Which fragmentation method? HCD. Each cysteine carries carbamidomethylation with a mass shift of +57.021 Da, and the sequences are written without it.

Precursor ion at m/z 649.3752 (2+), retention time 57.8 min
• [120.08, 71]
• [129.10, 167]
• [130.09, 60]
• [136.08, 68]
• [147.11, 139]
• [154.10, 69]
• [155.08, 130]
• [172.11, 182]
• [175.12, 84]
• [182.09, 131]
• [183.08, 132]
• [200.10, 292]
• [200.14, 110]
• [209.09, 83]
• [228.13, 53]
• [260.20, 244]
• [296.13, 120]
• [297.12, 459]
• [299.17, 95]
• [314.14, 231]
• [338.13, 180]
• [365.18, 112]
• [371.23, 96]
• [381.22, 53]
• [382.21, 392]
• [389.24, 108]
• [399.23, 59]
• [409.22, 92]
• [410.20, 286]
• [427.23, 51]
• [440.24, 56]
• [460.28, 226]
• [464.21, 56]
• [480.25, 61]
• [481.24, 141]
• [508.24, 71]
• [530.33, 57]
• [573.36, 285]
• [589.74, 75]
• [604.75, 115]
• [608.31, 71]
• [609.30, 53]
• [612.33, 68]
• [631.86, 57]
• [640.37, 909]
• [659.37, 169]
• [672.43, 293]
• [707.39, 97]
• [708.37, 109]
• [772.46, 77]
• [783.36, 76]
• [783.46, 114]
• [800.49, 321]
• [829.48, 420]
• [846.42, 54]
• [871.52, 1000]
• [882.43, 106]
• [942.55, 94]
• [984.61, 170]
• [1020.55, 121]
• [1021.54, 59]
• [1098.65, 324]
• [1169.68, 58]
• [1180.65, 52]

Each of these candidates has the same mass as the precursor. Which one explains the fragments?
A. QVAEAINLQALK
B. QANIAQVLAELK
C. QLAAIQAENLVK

QANIAQVLAELK, option B. Match counts for b and y ions: 6 for A, 14 for B and 2 for C.

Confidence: 0.99
Fragment assignments:
* 129.10 = y1-H2O
* 130.09 = y1-NH3
* 147.11 = y1
* 172.11 = a2
* 182.09 = b2-H2O
* 183.08 = b2-NH3
* 200.10 = b2
* 200.14 = internal-NI-CO
* 228.13 = internal-NI
* 260.20 = y2
* 296.13 = b3-H2O
* 297.12 = b3-NH3
* 299.17 = internal-ANI
* 314.14 = b3
* 371.23 = y3-H2O
* 389.24 = y3
* 399.23 = a4
* 409.22 = b4-H2O
* 410.20 = b4-NH3
* 427.23 = b4
* 460.28 = y4
* 480.25 = b5-H2O
* 481.24 = b5-NH3
* 573.36 = y5
* 608.31 = b6-H2O
* 640.37 = precursor-H2O 2+
* 672.43 = y6
* 707.39 = b7-H2O
* 783.46 = y7-NH3
* 800.49 = y7
* 871.52 = y8
* 984.61 = y9
* 1020.55 = b10-H2O
* 1021.54 = b10-NH3
* 1098.65 = y10
* 1169.68 = y11